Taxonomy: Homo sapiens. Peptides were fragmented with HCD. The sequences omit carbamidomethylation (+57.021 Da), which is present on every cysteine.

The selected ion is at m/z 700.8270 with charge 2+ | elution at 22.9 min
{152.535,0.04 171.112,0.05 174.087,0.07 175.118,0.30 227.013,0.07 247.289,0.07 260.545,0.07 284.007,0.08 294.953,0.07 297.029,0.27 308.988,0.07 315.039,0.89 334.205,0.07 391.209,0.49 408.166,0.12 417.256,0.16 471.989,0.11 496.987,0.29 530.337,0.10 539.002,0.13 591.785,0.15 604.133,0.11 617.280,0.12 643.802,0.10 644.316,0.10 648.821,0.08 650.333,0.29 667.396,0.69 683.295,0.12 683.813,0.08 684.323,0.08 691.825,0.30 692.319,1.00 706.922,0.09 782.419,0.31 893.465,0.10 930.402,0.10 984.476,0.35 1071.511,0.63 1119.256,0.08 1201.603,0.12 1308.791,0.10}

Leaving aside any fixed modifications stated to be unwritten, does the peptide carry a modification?
No modifications to list.

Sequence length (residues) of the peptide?
12 residues in total.

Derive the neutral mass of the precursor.
(m/z − 1.00728) × 2 = 1399.639 Da.

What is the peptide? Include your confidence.
NSQSSDDHLNKR (99%)

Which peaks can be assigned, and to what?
{"a2+": 174.087, "y1+": 175.118, "y3+": 417.256, "y4+": 530.337, "y11++": 643.802, "y5+": 667.396, "parent-H2O++": 691.825, "parent-NH3++": 692.319, "y6+": 782.419, "y8+": 984.476, "y9+": 1071.511}

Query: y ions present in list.
y1, y3, y4, y5, y6, y8, y9 and y11.

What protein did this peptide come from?
Nuclear envelope pore membrane protein POM 121 (POM121, Q96HA1), residues 377 to 388; number of other genes with the same peptide: 1.